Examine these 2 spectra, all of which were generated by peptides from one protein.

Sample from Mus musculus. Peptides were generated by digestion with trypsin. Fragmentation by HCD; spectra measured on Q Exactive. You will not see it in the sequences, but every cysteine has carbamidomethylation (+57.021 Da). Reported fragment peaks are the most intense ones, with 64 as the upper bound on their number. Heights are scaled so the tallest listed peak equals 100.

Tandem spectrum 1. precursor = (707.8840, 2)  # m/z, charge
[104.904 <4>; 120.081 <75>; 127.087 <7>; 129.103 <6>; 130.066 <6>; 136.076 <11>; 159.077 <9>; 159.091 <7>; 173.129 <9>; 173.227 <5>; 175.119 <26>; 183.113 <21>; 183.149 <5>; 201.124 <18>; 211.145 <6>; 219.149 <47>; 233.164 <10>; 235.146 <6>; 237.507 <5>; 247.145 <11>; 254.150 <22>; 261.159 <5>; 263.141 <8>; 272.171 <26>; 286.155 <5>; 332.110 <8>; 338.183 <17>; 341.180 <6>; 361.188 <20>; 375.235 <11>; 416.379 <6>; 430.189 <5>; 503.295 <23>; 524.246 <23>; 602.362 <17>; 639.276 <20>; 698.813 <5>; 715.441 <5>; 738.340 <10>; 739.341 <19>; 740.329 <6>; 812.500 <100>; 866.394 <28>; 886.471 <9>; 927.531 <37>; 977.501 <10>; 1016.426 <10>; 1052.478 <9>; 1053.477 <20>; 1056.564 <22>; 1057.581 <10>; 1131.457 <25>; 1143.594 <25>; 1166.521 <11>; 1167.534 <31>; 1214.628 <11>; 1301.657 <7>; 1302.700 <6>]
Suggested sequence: LSASEDPLVQSLR
Match probability: 0.99
Peak labels: 173.13 = a2 | 175.12 = y1 | 183.11 = b2-H2O | 201.12 = b2 | 254.15 = b3-H2O | 332.11 = internal SED | 341.18 = b4-H2O | 375.24 = y3 | 503.30 = y4 | 602.36 = y5 | 715.44 = y6 | 812.50 = y7 | 927.53 = y8 | 1056.56 = y9 | 1143.59 = y10 | 1214.63 = y11 | 1301.66 = y12
Further peaks fit a co-eluting peptide: FVNWQVDGEYR, 2+, precursor 706.84. Ions: 247.15 = b2 | 338.18 = y2 | 361.19 = b3 | 524.25 = y4 | 639.28 = y5 | 738.34 = y6 | 866.39 = y7 | 1052.48 = y8 | 1166.52 = y9

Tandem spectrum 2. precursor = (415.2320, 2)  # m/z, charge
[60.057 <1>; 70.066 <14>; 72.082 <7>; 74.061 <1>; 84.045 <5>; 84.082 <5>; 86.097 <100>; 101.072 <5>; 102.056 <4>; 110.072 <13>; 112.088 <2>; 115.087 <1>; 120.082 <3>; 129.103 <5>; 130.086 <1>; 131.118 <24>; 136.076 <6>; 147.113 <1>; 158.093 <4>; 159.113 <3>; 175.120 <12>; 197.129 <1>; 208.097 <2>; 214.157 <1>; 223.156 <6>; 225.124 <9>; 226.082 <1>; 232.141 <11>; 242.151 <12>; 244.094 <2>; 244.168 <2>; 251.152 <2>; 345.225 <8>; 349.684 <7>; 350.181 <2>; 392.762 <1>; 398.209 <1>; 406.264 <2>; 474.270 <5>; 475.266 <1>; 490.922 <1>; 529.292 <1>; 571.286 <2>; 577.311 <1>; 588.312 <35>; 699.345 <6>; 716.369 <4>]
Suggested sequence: LQNELGR
Match probability: 0.99
Peak labels: 84.05 = immonium E-H2O | 86.10 = immonium L/I | 101.07 = immonium Q | 102.06 = immonium E | 112.09 = immonium R-NH3 | 158.09 = y1-NH3 | 175.12 = y1 | 214.16 = a2 | 225.12 = b2-NH3 | 226.08 = internal NE-H2O | 232.14 = y2 | 242.15 = b2 | 244.09 = internal NE | 345.23 = y3 | 349.68 = y6-H2O++ | 474.27 = y4 | 571.29 = y5-NH3 | 588.31 = y5 | 699.35 = y6-NH3 | 716.37 = y6

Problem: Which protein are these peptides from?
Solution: Lanosterol synthase (Lss, Q8BLN5).

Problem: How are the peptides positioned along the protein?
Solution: LQNELGR (27-33), LSASEDPLVQSLR (249-261).

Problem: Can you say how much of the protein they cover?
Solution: The covered part amounts to 20 of 733 residues (3%).